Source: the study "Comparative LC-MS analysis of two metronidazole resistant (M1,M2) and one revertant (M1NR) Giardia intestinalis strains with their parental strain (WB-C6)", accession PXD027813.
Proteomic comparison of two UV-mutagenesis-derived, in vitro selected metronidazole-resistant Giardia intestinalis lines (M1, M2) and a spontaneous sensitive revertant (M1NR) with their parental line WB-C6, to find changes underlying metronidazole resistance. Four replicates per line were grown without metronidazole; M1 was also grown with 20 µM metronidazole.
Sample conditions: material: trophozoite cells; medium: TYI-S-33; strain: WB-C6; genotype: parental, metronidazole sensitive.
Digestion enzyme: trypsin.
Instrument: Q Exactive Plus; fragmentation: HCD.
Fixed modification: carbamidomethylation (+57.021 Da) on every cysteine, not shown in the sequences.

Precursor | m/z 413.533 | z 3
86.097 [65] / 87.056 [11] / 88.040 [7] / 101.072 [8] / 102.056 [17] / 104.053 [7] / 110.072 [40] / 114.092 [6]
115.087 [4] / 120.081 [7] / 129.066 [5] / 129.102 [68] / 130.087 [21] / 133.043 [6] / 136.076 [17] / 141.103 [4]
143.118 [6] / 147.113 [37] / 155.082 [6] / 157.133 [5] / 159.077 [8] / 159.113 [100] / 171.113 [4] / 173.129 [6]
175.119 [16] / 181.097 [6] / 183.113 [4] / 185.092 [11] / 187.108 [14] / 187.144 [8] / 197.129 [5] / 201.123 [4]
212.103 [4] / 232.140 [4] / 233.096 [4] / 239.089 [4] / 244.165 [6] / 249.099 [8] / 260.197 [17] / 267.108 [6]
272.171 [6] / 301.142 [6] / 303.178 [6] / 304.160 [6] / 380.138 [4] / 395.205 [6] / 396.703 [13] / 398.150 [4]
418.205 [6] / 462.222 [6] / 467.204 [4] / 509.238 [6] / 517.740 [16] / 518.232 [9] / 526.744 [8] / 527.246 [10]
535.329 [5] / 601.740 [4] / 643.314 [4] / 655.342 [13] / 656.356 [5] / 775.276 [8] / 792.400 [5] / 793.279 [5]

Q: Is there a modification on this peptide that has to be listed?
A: None to report.

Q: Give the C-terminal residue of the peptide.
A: Residue: lysine (K).

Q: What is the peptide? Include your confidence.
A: SVEMHHEELK
Confidence: secure, 99%
Other candidates: none

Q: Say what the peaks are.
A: {"y1": 147.113, "y2": 260.197, "y5": 655.342, "y6": 792.400, "y6^2": 396.703, "y7^2": 462.222, "y8^2": 526.744, "b2": 187.108, "y1-18": 129.102, "y1-17": 130.087, "y8-18^2": 517.740, "y8-17^2": 518.232, "a2": 159.113, "int HE-18": 249.099, "int HE": 267.108, "int EMH-18": 380.138, "int EMH": 398.150, "int HEEL": 509.238, "L/I immonium": 86.097, "E immonium": 102.056, "M immonium": 104.053, "H immonium": 110.072, "y8^2 M+1": 527.246}

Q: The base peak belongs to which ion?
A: The ion a2 gives the peak at m/z 159.113; it corresponds to the first 2 residues (SV), charge 1+, minus CO.

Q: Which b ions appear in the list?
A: b2.